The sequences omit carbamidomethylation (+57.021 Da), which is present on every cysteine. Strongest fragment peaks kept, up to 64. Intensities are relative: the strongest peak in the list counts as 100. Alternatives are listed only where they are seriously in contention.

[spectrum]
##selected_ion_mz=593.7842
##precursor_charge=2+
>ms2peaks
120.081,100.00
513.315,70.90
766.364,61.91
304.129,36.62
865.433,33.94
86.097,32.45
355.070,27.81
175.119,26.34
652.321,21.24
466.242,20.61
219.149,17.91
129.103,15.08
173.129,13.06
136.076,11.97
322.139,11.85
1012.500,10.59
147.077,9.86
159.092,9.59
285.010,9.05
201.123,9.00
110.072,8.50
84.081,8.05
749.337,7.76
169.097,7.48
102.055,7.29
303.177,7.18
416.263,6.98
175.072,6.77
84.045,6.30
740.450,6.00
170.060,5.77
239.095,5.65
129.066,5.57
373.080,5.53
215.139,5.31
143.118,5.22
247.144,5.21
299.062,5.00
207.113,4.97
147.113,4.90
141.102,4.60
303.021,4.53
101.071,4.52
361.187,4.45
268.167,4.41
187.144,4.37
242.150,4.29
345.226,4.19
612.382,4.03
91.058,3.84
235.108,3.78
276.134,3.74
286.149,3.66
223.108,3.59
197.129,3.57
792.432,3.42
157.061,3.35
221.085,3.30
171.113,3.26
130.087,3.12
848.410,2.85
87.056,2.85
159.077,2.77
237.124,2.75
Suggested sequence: SSFVNWYQR
Estimated confidence: very strong, 99%
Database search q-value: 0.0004; Precursor neutral mass: 1185.554 Da
What each peak is: 84.045 = imm Q-NH3 | 87.056 = imm N | 101.071 = imm Q | 120.081 = imm F | 136.076 = imm Y | 147.077 = a2 | 157.061 = b2-H2O | 159.092 = imm W | 175.072 = b2 | 175.119 = y1 | 207.113 = SF-CO internal | 219.149 = FV-CO internal | 235.108 = SF internal | 247.144 = FV internal | 286.149 = y2-NH3 | 303.177 = y2 | 304.129 = b3-H2O | 322.139 = b3 | 361.187 = FVN internal | 466.242 = y3 | 652.321 = y4 | 749.337 = y5-NH3 | 766.364 = y5 | 848.410 = y6-NH3 | 865.433 = y6 | 1012.500 = y7

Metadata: Sample organism: Verticillium dahliae JR2. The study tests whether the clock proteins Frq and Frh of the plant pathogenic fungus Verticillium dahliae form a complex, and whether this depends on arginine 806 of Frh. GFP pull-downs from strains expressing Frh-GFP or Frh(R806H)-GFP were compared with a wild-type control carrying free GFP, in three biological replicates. Sample details: strain: JR2; material: mycelium; medium: simulated xylem medium; time: 2 days; extract: GFP pull-down eluate. The digestion used trypsin. The instrument in this experiment was Q Exactive HF. The software merged each recognised isotope cluster into one peak at charge 1.